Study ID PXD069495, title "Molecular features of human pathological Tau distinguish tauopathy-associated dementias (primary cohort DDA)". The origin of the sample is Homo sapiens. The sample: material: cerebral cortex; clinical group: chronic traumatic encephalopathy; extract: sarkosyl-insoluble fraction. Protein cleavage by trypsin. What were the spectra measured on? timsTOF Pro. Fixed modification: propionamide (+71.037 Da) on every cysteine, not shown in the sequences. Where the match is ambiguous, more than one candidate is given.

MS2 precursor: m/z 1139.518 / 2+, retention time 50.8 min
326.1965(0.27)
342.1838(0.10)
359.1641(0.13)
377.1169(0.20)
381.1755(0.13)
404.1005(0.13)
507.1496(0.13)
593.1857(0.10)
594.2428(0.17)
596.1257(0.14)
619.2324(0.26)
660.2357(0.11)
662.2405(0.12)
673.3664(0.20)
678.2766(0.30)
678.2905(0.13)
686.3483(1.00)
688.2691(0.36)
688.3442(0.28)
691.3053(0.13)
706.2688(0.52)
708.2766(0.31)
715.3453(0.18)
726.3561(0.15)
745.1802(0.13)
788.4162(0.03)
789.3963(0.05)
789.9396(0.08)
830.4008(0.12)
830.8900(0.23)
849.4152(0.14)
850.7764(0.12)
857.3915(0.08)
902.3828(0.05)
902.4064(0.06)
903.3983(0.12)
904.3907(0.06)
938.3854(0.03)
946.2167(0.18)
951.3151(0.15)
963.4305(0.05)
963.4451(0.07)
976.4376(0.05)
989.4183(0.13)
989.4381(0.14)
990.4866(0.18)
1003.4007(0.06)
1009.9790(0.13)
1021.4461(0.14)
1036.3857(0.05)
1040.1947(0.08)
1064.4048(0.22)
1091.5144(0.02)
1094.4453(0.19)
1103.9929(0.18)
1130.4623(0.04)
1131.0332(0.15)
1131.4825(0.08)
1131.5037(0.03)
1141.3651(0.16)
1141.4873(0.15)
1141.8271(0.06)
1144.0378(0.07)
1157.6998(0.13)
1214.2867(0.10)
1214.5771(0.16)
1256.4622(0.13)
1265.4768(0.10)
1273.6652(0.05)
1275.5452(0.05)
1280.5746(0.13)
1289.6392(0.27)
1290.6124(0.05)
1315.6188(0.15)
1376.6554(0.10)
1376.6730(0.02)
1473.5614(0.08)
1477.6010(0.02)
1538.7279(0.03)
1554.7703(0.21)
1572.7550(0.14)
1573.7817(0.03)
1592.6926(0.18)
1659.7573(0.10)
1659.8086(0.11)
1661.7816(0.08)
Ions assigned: 377.12 -> b3+; 619.23 -> b5+; 678.28 -> a6+; 686.35 -> y6+; 688.27 -> b6-H2O+; 706.27 -> b6+; 830.40 -> y16++; 849.42 -> y7+; 902.38 -> b8+; 963.45 -> y9+; 989.42 -> b9+; 1091.51 -> y10+; 1376.66 -> y13+; 1554.77 -> y15-H2O+; 1572.76 -> y15+; 1592.69 -> b15+; 1659.81 -> y16+
Matches:
1) SCDELSPVSPTQGGYPSEPTR - 90%
Elemental formula: C95H148N26O37S
From protein: Protein TANC2 (TANC2, Q9HCD6)
Protein positions: 1819-1839
Species: Homo sapiens
Observed mass: 2277.021 Da
Order taken from the database: S1-D3, E4-L5, P7-V8, P10-T11, P16-R21